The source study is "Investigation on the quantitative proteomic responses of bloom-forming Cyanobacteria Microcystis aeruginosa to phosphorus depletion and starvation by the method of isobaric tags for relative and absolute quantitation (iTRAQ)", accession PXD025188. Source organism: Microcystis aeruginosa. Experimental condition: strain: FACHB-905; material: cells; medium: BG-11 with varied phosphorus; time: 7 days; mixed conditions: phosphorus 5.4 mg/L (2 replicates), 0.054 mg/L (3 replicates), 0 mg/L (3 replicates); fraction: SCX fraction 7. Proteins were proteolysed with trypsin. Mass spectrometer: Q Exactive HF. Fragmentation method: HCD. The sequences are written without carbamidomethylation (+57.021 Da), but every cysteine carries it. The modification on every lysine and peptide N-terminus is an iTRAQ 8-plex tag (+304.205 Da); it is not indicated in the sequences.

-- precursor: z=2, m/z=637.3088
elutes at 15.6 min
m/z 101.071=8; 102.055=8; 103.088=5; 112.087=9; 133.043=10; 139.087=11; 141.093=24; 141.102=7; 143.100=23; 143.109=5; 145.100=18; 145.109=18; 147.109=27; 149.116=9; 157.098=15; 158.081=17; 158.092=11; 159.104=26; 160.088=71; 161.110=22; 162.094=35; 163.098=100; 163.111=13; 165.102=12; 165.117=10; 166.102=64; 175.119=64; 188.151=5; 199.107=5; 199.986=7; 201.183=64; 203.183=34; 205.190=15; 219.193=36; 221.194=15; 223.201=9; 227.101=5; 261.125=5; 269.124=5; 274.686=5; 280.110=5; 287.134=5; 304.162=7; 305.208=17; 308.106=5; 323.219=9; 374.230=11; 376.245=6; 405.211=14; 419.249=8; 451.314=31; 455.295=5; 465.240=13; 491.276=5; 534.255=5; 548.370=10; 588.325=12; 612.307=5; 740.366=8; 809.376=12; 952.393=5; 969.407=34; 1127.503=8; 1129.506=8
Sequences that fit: {"CFQETER": "90%"}
Mods: only the fixed ones
Share of listed intensity explained: 16%
Cleavages seen: 6 of 6
Neutral mass: 1272.603 Da
Order not shown by the fragments: none
Identified fragments:
- 175.12: y1
- 304.16: y2
- 405.21: y3
- 534.26: y4
- 809.38: y6
- 465.24: b1
- 612.31: b2
- 740.37: b3
- 158.09: y1-NH3
- 287.13: y2-NH3
- 101.07: Imm-Q
- 102.06: Imm-E
- 112.09: Imm-R-NH3
- 133.04: Imm-C(cam)